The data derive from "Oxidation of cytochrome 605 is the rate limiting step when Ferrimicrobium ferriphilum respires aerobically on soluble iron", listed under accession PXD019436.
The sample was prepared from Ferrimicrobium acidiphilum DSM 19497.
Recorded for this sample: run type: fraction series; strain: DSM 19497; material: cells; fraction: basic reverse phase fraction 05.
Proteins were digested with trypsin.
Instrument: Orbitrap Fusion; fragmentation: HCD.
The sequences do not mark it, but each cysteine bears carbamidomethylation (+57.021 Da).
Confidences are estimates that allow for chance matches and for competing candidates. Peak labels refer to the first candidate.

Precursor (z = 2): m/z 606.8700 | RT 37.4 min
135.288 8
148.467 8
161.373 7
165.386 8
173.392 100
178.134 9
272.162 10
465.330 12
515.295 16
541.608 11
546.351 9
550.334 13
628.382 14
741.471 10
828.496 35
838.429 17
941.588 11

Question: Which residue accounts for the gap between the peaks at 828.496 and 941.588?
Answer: The gap comes to 113.092. The residue that fits is leucine or isoleucine (L/I), residue mass 113.084.

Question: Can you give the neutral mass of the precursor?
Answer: 1211.725 Da, i.e. (m/z − 1.00728) × 2.

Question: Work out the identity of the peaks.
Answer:
- 515.295: y4
- 628.382: y5
- 741.471: y6
- 828.496: y7
- 941.588: y8
- 550.334: y10(2+)
- 272.162: b3

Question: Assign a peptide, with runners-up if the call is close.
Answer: LSALSLLPDRK, secure

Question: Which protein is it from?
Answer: Kynureninase (kynU, A0A0D8FX77), residues 107 to 117.

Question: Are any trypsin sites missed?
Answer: Yes, 1: after R10.